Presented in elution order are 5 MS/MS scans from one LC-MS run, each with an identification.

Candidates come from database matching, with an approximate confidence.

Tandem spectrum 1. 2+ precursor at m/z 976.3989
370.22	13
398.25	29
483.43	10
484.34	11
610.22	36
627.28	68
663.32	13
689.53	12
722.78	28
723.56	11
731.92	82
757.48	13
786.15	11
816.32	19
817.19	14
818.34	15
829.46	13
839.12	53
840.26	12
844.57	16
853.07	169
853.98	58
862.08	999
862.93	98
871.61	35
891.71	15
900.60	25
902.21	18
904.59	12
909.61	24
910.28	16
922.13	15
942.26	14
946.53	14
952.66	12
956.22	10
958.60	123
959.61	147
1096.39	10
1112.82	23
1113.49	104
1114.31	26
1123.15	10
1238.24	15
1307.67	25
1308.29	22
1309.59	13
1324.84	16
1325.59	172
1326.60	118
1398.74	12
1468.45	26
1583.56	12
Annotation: {"y3 +C(+57.02)GK(+6.02)": 370.22, "y9": 1113.49, "y11 +PD": 1325.59, "y12^2 +H": 731.92, "y14^2 +PY": 862.08, "b5": 627.28, "b12": 1468.45, "b15^2 +NC(+57.02)G": 900.60, "y11-H2O": 1307.67, "y12-H2O^2": 722.78, "y14-H2O^2": 853.07, "b5-NH3": 610.22, "y9 M+1": 1114.31, "y11 M+1": 1326.60}
First choice: NDPYHPDHFNC(+57.02)ANC(+57.02)GK(+6.02)
Assignment confidence: 0.99
Elemental formula: C75[13C]6H112N26O27S2
Mass error: -0.0 ppm
Share of listed intensity explained: 66%
Cleavages seen: 7 of 15
Observed mass: 1950.783 Da
Residues whose order the peaks leave open: N1-D2, P3-Y4, P6-D7, H8-A12, C14-G15

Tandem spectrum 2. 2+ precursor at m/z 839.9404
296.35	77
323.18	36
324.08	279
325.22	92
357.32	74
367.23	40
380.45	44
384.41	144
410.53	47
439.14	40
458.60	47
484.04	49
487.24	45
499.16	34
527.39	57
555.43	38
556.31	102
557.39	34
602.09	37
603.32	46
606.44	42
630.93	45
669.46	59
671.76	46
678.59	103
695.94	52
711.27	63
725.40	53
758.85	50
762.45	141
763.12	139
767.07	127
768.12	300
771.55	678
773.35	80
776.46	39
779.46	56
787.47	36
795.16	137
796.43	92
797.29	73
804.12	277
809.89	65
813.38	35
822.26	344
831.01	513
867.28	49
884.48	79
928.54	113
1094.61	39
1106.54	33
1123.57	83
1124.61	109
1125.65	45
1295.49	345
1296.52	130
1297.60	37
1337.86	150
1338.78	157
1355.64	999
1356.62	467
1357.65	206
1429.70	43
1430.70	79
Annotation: {"y4": 499.16, "y5 +G": 556.31, "y8 +VND": 884.48, "y12": 1355.64, "y12^2": 678.59, "y13^2 +W": 771.55, "b2 +HW": 324.08, "b6": 795.16, "b9 +VND": 1123.57, "b11 +GD": 1295.49, "b12 +K(+6.02)": 1429.70, "y3-NH3": 367.23, "y10-NH3": 1094.61, "y13-H2O^2": 762.45, "b9-NH3": 1106.54, "y3 or y7-H2O^2": 384.41, "prec-H2O^2": 831.01, "y5 M+1": 557.39, "b11 M+1": 1296.52, "y12 M+1": 1356.62}
First choice: HWPFQVVNDGDK(+6.02)PK(+6.02)
Assignment confidence: 0.99
Elemental formula: C65[13C]12H111N21O21
Mass error: -0.2 ppm
Share of listed intensity explained: 54%
Cleavages seen: 7 of 13
Observed mass: 1677.866 Da
Residues whose order the peaks leave open: P3-V6, V7-D9, P13-K14

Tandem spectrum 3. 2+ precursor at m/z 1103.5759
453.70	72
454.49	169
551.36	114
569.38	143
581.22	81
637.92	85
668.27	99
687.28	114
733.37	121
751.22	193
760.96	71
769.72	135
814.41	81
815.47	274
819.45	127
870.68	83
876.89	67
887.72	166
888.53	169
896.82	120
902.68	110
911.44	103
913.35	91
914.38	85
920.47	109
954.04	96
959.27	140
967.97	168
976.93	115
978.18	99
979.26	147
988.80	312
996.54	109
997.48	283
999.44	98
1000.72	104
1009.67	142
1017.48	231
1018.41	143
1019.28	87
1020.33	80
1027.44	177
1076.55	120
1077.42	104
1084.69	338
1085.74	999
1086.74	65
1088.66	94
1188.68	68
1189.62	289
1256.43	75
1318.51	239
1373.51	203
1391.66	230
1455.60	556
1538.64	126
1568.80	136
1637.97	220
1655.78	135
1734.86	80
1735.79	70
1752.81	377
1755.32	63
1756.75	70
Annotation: {"y4": 454.49, "y5 +D": 569.38, "y6 +V": 668.27, "y7 +F": 815.47, "y10 +SSV": 1088.66, "y11 +T": 1189.62, "y12 +E": 1318.51, "y13 +H": 1455.60, "y14 +L": 1568.80, "y15 +S": 1655.78, "y17^2 +NH": 954.04, "y18^2 +S": 997.48, "b5": 551.36, "b7 +SL": 751.22, "b8 +H": 888.53, "b9 +E": 1017.48, "b13": 1391.66, "b14 +F": 1538.64, "b16 +VD": 1752.81, "b16^2": 876.89, "b17^2 +S": 920.47, "y18-H2O^2": 988.80, "b7-H2O": 733.37, "b9-H2O": 999.44, "b11-NH3": 1188.68, "b13-H2O": 1373.51, "b14-H2O^2": 760.96, "b16-H2O": 1734.86, "b15^2 or y15-H2O^2": 819.45, "b15 or y15-H2O": 1637.97, "b9 M+1": 1018.41}
First choice: LVSNHSLHETSSVFVDSLTK(+6.02)
Assignment confidence: 0.99
Elemental formula: C90[13C]6H154N26O33
Mass error: -0.0 ppm
Share of listed intensity explained: 55%
Cleavages seen: 13 of 19
Observed mass: 2205.137 Da
Residues whose order the peaks leave open: L1-V2, N4-H5, S11-V13, L18-K20

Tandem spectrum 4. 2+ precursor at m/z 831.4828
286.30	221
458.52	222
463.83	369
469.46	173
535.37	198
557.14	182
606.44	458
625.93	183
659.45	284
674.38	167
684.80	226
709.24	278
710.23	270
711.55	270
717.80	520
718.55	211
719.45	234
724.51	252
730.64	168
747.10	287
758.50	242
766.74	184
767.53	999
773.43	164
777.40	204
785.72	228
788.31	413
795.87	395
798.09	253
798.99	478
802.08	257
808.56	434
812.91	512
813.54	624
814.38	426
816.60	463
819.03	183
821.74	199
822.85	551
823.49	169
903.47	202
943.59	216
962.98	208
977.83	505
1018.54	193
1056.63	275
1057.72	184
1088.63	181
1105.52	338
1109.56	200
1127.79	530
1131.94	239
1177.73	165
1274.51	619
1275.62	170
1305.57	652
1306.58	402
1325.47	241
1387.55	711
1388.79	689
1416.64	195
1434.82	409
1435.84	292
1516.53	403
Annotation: {"y4": 535.37, "y5 +A": 606.44, "y6 +I": 719.45, "y8 +EE": 977.83, "y9 +Q": 1105.52, "y11 +SL": 1305.57, "y12 +E": 1434.82, "y12^2": 717.80, "y13^2 +V": 767.53, "b5": 557.14, "b8 +QEE": 943.59, "b9 +I": 1056.63, "b10 +A": 1127.79, "b11 +F": 1274.51, "b12 +L": 1387.55, "y9-NH3": 1088.63, "y12-H2O": 1416.64, "b10-H2O": 1109.56, "b13^2 or y13-H2O^2": 758.50, "prec-H2O^2": 822.85, "b9 M+1": 1057.72, "b11 M+1": 1275.62, "y11 M+1": 1306.58, "y12 M+1": 1435.84}
First choice: KVESLQEEIAFLKK
Assignment confidence: 0.90
Elemental formula: C76H128N18O23
Mass error: +6.7 ppm
Share of listed intensity explained: 45%
Cleavages seen: 10 of 13
Observed mass: 1660.951 Da
Residues whose order the peaks leave open: S4-L5

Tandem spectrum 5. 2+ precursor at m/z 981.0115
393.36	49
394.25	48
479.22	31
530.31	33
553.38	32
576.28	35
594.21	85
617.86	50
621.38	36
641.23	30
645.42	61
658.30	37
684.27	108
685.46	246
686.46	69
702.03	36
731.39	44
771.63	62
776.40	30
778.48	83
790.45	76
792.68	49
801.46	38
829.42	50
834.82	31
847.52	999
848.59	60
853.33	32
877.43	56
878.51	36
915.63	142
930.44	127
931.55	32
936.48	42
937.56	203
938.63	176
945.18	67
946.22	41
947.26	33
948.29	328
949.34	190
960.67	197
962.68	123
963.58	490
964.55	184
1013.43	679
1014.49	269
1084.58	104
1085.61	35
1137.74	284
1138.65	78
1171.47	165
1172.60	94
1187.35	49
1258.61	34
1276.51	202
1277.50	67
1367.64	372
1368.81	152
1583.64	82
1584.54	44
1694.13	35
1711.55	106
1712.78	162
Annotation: {"y6": 685.46, "y9 +PC(+57.02)A": 1013.43, "y10 +A": 1084.58, "y11 +S": 1171.47, "y13 +PV": 1367.64, "y13^2": 684.27, "b4": 479.22, "b5 +D": 594.21, "b7 +PV": 790.45, "b8 +S": 877.43, "b9 +A": 948.29, "b12 +PC(+57.02)A": 1276.51, "b16": 1711.55, "b5-H2O": 576.28, "b11-H2O": 1187.35, "b12-H2O": 1258.61, "b9-H2O or y17^2": 930.44, "y15 or b15": 1583.64, "y6 M+1": 686.46, "b8 M+1": 878.51, "b9 M+1": 949.34, "y9 M+1": 1014.49, "y10 M+1": 1085.61, "y11 M+1": 1172.60, "b12 M+1": 1277.50, "y13 M+1": 1368.81}
First choice: TYITDPVSAPC(+57.02)APPLQPK(+6.02)
Assignment confidence: 0.99
Elemental formula: C82[13C]6H139N21O27S
Mass error: +0.7 ppm
Share of listed intensity explained: 47%
Cleavages seen: 7 of 17
Observed mass: 1960.008 Da
Residues whose order the peaks leave open: T1-T4, P6-V7, P10-A12, P13-Q16, P17-K18

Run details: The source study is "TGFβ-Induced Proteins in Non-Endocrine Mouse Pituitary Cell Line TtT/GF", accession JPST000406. In terms of species, the sample is from Mus musculus. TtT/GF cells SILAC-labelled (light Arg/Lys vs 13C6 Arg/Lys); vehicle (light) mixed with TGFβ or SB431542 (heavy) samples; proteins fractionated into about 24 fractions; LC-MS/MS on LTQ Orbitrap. The sample: strain: TtT/GF; material: cultured cells; silac mix: vehicle (light) and SB431542 TGFβ receptor I inhibitor (heavy); fraction: fraction 12. Digestion was done with trypsin. Measurements were performed with LTQ Orbitrap as the instrument. The fragment scans are low resolution (about ±0.5 m/z).